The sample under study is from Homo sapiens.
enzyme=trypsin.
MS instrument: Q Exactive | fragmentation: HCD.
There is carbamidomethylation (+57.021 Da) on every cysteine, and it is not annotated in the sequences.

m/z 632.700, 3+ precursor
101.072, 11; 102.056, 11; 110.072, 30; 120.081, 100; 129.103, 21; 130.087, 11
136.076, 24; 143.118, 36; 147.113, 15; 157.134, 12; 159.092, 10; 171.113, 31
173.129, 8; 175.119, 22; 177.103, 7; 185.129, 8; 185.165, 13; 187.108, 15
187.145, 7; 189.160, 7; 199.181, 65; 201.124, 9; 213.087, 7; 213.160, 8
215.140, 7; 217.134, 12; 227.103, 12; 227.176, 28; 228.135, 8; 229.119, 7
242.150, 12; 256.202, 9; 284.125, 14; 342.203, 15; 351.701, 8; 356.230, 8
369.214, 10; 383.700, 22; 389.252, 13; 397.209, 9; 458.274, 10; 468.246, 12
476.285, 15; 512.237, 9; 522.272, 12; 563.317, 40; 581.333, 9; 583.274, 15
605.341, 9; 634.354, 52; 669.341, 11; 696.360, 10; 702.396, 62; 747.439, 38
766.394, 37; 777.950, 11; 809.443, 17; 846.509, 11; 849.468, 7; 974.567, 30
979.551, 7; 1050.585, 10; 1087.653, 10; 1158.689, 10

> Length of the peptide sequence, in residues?
18 residues in total.

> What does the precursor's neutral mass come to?
1895.078 Da. Working: subtract the proton mass 1.00728 from the m/z, then multiply by 3.

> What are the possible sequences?
ILDPEGLALGAVIASSK(gg)K - 99%

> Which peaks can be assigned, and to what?
y1 at 147.113 | y2 at 389.252 | y3 at 476.285 | y4 at 563.317 | y5 at 634.354 | y6 at 747.439 | y7 at 846.509 | y9 at 974.567 | y10 at 1087.653 | y11 at 1158.689 | y15(2+) at 777.950 | b2 at 227.176 | b3 at 342.203 | b8 at 809.443 | b10 at 979.551 | b11 at 1050.585 | y1-H2O at 129.103 | y1-NH3 at 130.087 | y3-H2O at 458.274 | a2 at 199.181 | internal GAV at 228.135 | internal GLA at 242.150 | internal PEG at 284.125 | internal PEGL at 397.209 | internal PEGLA at 468.246 | internal PEGLAL at 581.333 | immonium E at 102.056

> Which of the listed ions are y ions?
y1, y2, y3, y4, y5, y6, y7, y9, y10, y11 and y15.

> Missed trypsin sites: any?
No site was missed.